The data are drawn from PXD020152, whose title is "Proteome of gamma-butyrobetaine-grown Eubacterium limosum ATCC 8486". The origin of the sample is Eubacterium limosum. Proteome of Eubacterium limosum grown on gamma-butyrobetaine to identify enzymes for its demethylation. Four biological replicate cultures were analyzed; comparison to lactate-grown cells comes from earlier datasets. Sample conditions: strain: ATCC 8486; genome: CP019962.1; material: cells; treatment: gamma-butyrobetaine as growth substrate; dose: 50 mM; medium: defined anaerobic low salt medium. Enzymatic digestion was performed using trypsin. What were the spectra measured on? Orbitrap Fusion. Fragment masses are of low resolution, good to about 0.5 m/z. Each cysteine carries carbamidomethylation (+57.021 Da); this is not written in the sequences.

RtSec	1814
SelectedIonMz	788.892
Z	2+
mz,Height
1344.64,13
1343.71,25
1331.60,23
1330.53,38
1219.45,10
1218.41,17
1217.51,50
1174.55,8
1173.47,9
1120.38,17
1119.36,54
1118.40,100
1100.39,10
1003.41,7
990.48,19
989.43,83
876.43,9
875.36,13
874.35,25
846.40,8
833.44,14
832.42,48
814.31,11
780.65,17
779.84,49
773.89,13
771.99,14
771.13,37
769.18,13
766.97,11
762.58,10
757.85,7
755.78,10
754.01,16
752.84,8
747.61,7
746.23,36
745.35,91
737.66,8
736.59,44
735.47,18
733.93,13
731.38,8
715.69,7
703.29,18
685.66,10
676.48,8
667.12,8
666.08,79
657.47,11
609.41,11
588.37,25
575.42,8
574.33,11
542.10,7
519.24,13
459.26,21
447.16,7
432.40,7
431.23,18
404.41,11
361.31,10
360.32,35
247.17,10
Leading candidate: FVLVEDEPEDGLSK (confidence 99%)
Modified residues: none
Formula: C70H109N15O26
Theoretical neutral mass: 1575.7668 Da
Bond coverage: 9 of 13
Observed mass: 1575.769 Da
Fragment assignments: {"y5": 519.24, "y7": 745.35, "y8": 874.35, "y9": 989.43, "y10": 1118.40, "y11": 1217.51, "y11++": 609.41, "y12": 1330.53, "y12++": 666.08, "b2": 247.17, "b3": 360.32, "b4": 459.26, "b5": 588.37, "b6": 703.29, "b7": 832.42, "b10": 1173.47, "b12": 1343.71, "b7-H2O": 814.31, "a4": 431.23, "prec-H2O++": 779.84, "b3 isotope": 361.31, "y7 isotope": 746.23, "b7 isotope": 833.44, "y8 isotope": 875.36, "y9 isotope": 990.48, "y10 isotope": 1119.36, "b10 isotope": 1174.55, "y11 isotope": 1218.41, "y12 isotope": 1331.60, "b12 isotope": 1344.64}